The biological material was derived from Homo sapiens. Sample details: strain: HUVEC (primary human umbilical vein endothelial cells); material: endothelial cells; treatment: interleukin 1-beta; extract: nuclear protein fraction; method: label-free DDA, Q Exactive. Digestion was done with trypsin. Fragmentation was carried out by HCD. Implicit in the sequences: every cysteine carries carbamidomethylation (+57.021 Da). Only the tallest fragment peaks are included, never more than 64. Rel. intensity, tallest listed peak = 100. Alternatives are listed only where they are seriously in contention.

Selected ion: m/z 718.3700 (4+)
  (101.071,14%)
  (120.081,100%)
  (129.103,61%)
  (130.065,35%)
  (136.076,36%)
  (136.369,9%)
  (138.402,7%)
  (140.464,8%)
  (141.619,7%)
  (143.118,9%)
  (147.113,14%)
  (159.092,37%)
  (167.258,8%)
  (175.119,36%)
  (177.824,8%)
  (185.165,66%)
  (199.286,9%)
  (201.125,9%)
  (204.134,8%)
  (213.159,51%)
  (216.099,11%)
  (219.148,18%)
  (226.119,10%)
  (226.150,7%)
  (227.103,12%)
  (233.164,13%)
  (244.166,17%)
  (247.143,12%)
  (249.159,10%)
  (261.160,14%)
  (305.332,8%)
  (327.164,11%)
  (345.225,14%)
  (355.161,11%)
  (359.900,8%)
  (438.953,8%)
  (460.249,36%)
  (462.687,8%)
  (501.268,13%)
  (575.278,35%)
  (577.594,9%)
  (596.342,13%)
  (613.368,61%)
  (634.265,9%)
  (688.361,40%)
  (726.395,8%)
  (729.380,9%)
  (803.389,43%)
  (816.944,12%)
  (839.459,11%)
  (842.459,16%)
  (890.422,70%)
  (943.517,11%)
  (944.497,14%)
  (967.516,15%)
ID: KGISLNPEQWSQLKEQ[+0.9840]ISDIDDAVR
How sure: 40%
Not ruled out: KGISLNPEQWSQ[+0.9840]LKEQISDIDDAVR - 35%; KGISLNPEQWSQLKEQISDIDDAVR isolated at M+1 - 15%
Source protein: Activated RNA polymerase II transcriptional coactivator p15 (SUB1, P53999) | Location: 101-125
Fragment ions for the leading candidate:
  (101.071,14%) [imm. Q]
  (120.081,100%) [?]
  (129.103,61%) [?]
  (130.065,35%) [?]
  (136.076,36%) [?]
  (136.369,9%) [?]
  (138.402,7%) [?]
  (140.464,8%) [?]
  (141.619,7%) [?]
  (143.118,9%) [?]
  (147.113,14%) [?]
  (159.092,37%) [imm. W]
  (167.258,8%) [?]
  (175.119,36%) [y1]
  (177.824,8%) [?]
  (185.165,66%) [?]
  (199.286,9%) [?]
  (201.125,9%) [?]
  (204.134,8%) [?]
  (213.159,51%) [?]
  (216.099,11%) [?]
  (219.148,18%) [?]
  (226.119,10%) [?]
  (226.150,7%) [?]
  (227.103,12%) [?]
  (233.164,13%) [?]
  (244.166,17%) [?]
  (247.143,12%) [?]
  (249.159,10%) [?]
  (261.160,14%) [?]
  (305.332,8%) [?]
  (327.164,11%) [?]
  (345.225,14%) [y3]
  (355.161,11%) [int. PEQ]
  (359.900,8%) [?]
  (438.953,8%) [?]
  (460.249,36%) [y4]
  (462.687,8%) [?]
  (501.268,13%) [?]
  (575.278,35%) [y5]
  (577.594,9%) [?]
  (596.342,13%) [b6-NH3]
  (613.368,61%) [b6]
  (634.265,9%) [?]
  (688.361,40%) [y6]
  (726.395,8%) [?]
  (729.380,9%) [?]
  (803.389,43%) [y7]
  (816.944,12%) [?]
  (839.459,11%) [b8]
  (842.459,16%) [?]
  (890.422,70%) [y8]
  (943.517,11%) [?]
  (944.497,14%) [?]
  (967.516,15%) [b9]